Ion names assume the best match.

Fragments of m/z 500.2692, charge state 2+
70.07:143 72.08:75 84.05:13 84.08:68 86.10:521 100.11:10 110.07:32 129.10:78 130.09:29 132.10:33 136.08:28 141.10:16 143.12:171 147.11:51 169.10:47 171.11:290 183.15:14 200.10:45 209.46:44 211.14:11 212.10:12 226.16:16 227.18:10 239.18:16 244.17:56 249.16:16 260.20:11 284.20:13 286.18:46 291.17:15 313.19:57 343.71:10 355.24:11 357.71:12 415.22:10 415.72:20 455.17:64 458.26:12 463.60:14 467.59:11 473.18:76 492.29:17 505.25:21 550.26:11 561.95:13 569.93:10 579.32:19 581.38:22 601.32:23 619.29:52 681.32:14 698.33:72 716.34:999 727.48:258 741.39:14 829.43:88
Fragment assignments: 147.11 y(1) | 244.17 y(2) | 505.25 y(5) | 619.29 y(6) | 716.34 y(7) | 829.43 y(8) | 415.22 y(8)(2+) | 171.11 b(2) | 284.20 b(3) | 129.10 y(1)-18 | 130.09 y(1)-17 | 226.16 y(2)-18 | 698.33 y(7)-18 | 143.12 a(2) | 183.15 int. IP-28 | 211.14 int. IP | 212.10 int. PN | 473.18 int. PNCGT | 70.07 imm(P) | 72.08 imm(V) | 84.08 imm(K-17) | 86.10 imm(L/I)
Ranking:
1. AVIPNCGTPK: near certain, 99%
Mods: none
Chemical formula: C43H74N12O13S
Intensity explained: 74%
Backbone bonds with an ion: 6 of 9
Organism: Homo sapiens
Measured neutral mass: 998.524 Da
Stretches of unproven order: A1-V2, C6-T8

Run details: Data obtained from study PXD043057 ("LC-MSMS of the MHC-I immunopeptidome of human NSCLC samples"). Sample: Homo sapiens. Sample details: material: lung tumor tissue; clinical group: non-small cell lung carcinoma; extract: MHC class I immunoprecipitation (W6/32), eluted peptides. Measurement was carried out with no protease digestion. The spectra were recorded on orbitrap.